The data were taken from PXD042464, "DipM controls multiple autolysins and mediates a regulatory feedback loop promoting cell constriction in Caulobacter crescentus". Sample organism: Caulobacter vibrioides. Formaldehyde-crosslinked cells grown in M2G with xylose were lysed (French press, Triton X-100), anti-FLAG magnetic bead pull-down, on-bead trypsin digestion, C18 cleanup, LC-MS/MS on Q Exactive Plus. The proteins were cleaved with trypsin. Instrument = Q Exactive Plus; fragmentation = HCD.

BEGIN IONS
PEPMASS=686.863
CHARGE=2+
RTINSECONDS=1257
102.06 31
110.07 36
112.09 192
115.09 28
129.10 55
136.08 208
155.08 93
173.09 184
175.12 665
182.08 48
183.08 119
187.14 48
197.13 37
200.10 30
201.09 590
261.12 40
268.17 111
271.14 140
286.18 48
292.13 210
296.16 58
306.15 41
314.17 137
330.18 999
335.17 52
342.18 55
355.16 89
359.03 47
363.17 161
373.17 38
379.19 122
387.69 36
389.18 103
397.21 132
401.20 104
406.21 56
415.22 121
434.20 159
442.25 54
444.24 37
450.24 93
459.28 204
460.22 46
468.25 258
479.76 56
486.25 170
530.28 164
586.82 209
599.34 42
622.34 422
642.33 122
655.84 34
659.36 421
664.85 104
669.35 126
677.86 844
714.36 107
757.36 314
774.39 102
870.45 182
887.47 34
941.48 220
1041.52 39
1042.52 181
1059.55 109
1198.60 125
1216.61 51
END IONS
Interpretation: EALTALDAEQRR
Chance of being right: 0.98
Elemental formula: C56H97N19O21; Share of listed intensity explained: 64%
Annotated peaks: 102.06 a1, 112.09 imm R-17, 173.09 a2, 175.12 y1, 183.08 b2-18, 201.09 b2, 286.18 a3, 296.16 b3-18, 314.17 b3, 387.69 y6(2+), 397.21 b4-18, 401.20 internal-TALD, 415.22 b4, 442.25 y3-17, 444.24 y7(2+), 459.28 y3, 468.25 b5-18, 479.76 y8(2+), 486.25 b5, 530.28 y9(2+), 586.82 y10(2+), 599.34 b6, 622.34 y11(2+), 642.33 y5-17, 659.36 y5, 677.86 parent-18(2+), 714.36 b7, 757.36 y6-17, 774.39 y6, 870.45 y7-17, 887.47 y7, 941.48 y8-17, 1059.55 y9, 1198.60 b11